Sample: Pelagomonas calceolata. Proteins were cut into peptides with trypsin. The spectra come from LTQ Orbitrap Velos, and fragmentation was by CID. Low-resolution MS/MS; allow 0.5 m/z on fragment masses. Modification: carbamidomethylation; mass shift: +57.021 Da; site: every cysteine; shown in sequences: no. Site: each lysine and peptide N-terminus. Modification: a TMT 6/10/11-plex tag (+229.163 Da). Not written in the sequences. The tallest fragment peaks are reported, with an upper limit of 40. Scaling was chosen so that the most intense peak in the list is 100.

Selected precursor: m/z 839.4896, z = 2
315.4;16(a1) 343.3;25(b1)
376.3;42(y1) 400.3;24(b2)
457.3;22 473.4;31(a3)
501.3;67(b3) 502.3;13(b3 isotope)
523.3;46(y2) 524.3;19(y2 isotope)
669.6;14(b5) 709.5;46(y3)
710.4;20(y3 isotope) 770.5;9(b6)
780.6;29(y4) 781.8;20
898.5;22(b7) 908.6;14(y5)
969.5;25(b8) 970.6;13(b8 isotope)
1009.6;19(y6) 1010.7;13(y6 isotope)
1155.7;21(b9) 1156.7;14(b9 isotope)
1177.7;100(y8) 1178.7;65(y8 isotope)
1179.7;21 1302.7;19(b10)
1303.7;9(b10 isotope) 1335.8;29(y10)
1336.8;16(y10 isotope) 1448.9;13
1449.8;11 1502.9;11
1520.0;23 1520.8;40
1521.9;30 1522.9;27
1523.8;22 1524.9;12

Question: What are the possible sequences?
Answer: LGTPATQAWFK
Reliability: 99%

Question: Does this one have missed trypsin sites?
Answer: Count: 0.

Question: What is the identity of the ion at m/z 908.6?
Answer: The ion y5 gives the peak at m/z 908.6; it corresponds to the last 5 residues (QAWFK), charge 1+.

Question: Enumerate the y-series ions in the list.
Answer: y1, y2, y3, y4, y5, y6, y8 and y10.

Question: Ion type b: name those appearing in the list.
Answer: b1, b2, b3, b5, b6, b7, b8, b9 and b10.